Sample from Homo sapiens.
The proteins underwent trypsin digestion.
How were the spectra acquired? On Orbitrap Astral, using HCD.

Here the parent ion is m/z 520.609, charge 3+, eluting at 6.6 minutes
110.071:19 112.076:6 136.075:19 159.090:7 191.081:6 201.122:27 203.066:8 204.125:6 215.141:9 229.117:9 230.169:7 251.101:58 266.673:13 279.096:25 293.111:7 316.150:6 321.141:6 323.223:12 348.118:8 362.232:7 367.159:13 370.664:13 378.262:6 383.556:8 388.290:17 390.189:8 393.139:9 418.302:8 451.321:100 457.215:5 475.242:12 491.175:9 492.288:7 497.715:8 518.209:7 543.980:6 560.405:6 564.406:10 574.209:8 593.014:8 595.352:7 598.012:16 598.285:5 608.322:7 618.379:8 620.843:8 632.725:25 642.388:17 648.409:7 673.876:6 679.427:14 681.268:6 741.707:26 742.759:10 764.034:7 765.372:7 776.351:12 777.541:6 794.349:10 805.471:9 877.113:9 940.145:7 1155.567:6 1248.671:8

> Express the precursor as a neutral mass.
1558.805 Da, i.e. (m/z − 1.00728) × 3.

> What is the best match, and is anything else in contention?
DYETATLSDIK(+304.21), very high, 99%

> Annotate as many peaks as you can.
136.075	Imm-Y
251.101	a2
279.096	b2
316.150	internal LSD
451.321	y1
491.175	b4-H2O
564.406	y2
679.427	y3
681.268	b6
776.351	b7-H2O
794.349	b7

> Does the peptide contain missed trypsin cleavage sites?
Count: 0.

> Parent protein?
Alpha-actinin-4 (ACTN4, O43707), residues 440 to 450.

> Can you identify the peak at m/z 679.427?
m/z 679.427 is identified as y3, representing the last 3 residues (DIK), charge 1+.

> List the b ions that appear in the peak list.
b2, b6 and b7.